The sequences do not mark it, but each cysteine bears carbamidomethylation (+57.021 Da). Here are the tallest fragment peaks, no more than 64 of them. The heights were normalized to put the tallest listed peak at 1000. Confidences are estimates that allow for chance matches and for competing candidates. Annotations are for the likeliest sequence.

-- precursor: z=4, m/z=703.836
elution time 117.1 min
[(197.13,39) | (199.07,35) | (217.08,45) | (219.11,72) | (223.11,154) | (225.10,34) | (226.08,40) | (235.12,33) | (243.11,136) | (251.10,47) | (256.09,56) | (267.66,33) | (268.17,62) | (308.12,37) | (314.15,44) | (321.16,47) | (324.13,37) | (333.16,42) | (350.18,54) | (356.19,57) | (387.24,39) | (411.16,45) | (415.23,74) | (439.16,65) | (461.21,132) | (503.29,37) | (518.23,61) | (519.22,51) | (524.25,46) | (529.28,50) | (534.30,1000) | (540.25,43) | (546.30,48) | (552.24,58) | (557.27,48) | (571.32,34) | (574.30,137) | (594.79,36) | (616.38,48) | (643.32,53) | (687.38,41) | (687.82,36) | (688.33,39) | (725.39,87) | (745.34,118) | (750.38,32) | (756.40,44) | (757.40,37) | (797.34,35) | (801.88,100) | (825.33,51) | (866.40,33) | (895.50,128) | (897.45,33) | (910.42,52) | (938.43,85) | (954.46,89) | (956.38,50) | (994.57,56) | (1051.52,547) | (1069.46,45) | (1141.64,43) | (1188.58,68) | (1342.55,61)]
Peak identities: 534.30 y4, 1051.52 y9, 223.11 internal SY-CO, 574.30 b5, 243.11 internal NQ, 461.21 b4, 745.34 y13²⁺, 801.88 y14²⁺, 954.46 y8, 938.43 y17²⁺, 219.11 b2, 1188.58 y10, 439.16 internal DADH, 518.23 internal PGFTD, 356.19 internal NQI, 557.27 b5-NH3, 546.30 a5, 321.16 y2-NH3, 251.10 internal SY, 217.08 internal SE, 756.40 b7-H2O, 314.15 internal ANQ, 333.16 b3, 687.38 b6, 688.33 y12²⁺ isotope, 197.13 internal PV, 324.13 internal ADH, 308.12 internal SYG, 687.82 y12²⁺, 594.79 y10²⁺, 199.07 internal SE-H2O, 897.45 y7, 267.66 y4²⁺, 235.12 internal HP, 866.40 y15²⁺, 750.38 y6
Putative IDs:
1. FANQILSYGSELDADHPGFTDPVYR 0.99
Intensity explained: 71%
Bond coverage: 16 of 24
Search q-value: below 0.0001
Protein's organism: Dicentrarchus labrax

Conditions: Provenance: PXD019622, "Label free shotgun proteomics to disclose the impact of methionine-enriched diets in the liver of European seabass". The sample was taken from Dicentrarchus labrax. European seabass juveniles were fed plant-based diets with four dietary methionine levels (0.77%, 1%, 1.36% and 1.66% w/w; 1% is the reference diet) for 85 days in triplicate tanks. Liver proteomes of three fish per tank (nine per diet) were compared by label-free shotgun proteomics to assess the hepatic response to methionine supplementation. Experimental condition: material: liver; time: 85 days of feeding. Peptides were generated by digestion with trypsin. Mass spectrometer: Q Exactive.